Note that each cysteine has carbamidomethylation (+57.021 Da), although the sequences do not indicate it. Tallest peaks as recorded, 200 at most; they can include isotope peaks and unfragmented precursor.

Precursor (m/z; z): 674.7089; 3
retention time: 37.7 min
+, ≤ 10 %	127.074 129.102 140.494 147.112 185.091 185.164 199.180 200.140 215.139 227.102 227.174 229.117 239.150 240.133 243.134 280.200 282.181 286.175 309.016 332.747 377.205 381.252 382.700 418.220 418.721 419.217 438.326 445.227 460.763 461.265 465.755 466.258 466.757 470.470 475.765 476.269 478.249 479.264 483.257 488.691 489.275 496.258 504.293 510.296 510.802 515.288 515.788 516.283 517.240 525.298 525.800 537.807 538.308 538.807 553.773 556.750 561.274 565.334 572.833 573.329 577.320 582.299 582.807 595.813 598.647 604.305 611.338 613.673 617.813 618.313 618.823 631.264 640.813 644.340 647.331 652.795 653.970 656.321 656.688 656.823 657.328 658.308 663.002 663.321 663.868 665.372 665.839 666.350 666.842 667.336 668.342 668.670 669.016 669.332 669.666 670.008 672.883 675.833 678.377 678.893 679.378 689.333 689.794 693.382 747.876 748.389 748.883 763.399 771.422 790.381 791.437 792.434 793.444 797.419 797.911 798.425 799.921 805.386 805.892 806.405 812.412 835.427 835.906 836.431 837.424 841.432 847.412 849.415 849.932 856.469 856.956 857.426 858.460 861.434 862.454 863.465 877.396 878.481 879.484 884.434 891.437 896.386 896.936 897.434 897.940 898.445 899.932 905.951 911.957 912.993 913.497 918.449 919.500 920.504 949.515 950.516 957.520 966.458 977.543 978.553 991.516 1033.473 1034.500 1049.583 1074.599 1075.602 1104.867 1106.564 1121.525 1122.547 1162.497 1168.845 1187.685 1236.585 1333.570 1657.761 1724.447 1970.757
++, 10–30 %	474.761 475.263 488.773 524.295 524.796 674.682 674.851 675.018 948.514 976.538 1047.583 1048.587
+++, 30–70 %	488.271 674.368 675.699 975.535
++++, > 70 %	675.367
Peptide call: KQPEPSPALVPSLTVTTEK (near certain, 99%)
PTMs: none | Error: +0.2 ppm | Share of listed intensity explained: 51% | Bond coverage: 12 of 18 | Stretches of unproven order: K1-E4, P5-S6, S12-L13, T17-E18
Interpreted peaks: y1-H2O at 129.102, y1 at 147.112, int. PS at 185.091, int. LT at 215.139, int. PE at 227.102, b2-H2O at 239.150, b2-NH3 at 240.133, int. PAL at 282.181, y3 at 377.205, int. PALV at 381.252, b7(2+) at 382.700, b8(2+) at 418.220, b8(2+)+i at 418.721, b9-H2O(2+) at 465.755, b9(2+) at 474.761, b9(2+)+i at 475.263, b9(2+)+2i at 475.765, b9(2+)+3i at 476.269, y4 at 478.249, y9-H2O(2+) at 479.264, b4 at 483.257, y9(2+) at 488.271, y9(2+)+i at 488.773, y9(2+)+2i at 489.275, b10-H2O(2+) at 515.288, b10-NH3(2+) at 515.788, b10(2+) at 524.295, b10(2+)+i at 524.796, b10(2+)+2i at 525.298, b10(2+)+3i at 525.800, y10(2+) at 537.807, y10(2+)+i at 538.308, y10(2+)+2i at 538.807, int. PSPALV at 565.334, y5 at 577.320, b13-H2O(2+) at 663.868, b6 at 667.336, b6+i at 668.342, b13(2+) at 672.883, y6 at 678.377, y6+i at 679.378, b8 at 835.427, b8+i at 836.431, y8 at 878.481, y8+i at 879.484, b9 at 948.514, b9+i at 949.515, b9+2i at 950.516, y9-H2O at 957.520, y9 at 975.535, y9+i at 976.538, y9+2i at 977.543, y9+3i at 978.553, b10 at 1047.583, b10+i at 1048.587, b10+2i at 1049.583, y10 at 1074.599, y10+i at 1075.602, y11 at 1187.685

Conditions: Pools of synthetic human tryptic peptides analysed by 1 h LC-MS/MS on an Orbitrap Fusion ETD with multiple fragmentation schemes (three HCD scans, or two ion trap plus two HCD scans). The method of fragmentation was HCD. No biological sample was used; the peptides were synthesised.